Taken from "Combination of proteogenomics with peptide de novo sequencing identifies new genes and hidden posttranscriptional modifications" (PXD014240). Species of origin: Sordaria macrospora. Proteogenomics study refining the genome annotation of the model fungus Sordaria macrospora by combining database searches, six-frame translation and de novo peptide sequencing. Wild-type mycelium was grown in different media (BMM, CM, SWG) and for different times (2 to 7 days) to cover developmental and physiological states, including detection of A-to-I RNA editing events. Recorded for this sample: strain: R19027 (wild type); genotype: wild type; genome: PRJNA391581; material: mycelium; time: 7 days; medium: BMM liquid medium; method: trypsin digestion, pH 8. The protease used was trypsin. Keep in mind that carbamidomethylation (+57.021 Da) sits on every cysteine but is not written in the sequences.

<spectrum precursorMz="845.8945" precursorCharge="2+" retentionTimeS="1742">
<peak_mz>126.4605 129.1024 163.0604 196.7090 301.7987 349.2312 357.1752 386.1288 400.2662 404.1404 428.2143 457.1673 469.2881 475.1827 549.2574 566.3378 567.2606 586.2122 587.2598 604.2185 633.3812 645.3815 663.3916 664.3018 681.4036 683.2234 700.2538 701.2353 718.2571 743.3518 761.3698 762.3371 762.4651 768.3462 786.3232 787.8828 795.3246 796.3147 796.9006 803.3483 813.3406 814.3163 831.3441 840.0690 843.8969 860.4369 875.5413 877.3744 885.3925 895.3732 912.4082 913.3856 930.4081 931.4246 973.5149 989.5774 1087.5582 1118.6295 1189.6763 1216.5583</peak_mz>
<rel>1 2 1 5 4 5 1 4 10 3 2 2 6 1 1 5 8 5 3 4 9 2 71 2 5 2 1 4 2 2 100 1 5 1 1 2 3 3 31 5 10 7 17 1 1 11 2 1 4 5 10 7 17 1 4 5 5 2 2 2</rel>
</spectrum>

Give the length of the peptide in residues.
16 residues long.

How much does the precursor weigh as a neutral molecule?
First m/z − 1.00728, then × 2: 1689.774 Da.

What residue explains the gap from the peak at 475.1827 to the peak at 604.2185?
The interval measures 129.0358 and matches glutamate (E), residue mass 129.0426.

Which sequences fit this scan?
#1 SGSGDAENLVPPS(+79.97)PKR (confidence 90%)

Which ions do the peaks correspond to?
357.1752 (internal-ENL); 386.1288 (b5-H2O); 400.2662 (y3); 404.1404 (b5); 428.2143 (internal-AENL); 457.1673 (b6-H2O); 469.2881 (y4-H3PO4); 475.1827 (b6); 549.2574 (y4-H2O); 566.3378 (y5-H3PO4); 567.2606 (y4); 586.2122 (b7-H2O); 587.2598 (internal-PPS(+79.97)PK); 604.2185 (b7); 663.3916 (y6-H3PO4); 700.2538 (b8-H2O); 701.2353 (b8-NH3); 718.2571 (b8); 743.3518 (y6-H2O); 761.3698 (y6); 762.4651 (y7-H3PO4); 796.9006 (p-H3PO4^2+); 803.3483 (a9); 813.3406 (b9-H2O); 814.3163 (b9-NH3); 831.3441 (b9); 860.4369 (y7); 875.5413 (y8-H3PO4); 912.4082 (b10-H2O); 913.3856 (b10-NH3); 930.4081 (b10); 973.5149 (y8); 989.5774 (y9-H3PO4); 1087.5582 (y9); 1118.6295 (y10-H3PO4); 1189.6763 (y11-H3PO4)

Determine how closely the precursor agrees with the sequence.
The mass error is +1.3 ppm, as the calculated m/z is 845.8934.

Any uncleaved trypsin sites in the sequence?
1 altogether: after K15.

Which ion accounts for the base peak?
m/z 761.3698 is due to y6, that is, the last 6 residues (PPSPKR), charge 1+.

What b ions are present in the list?
b5, b6, b7, b8, b9 and b10.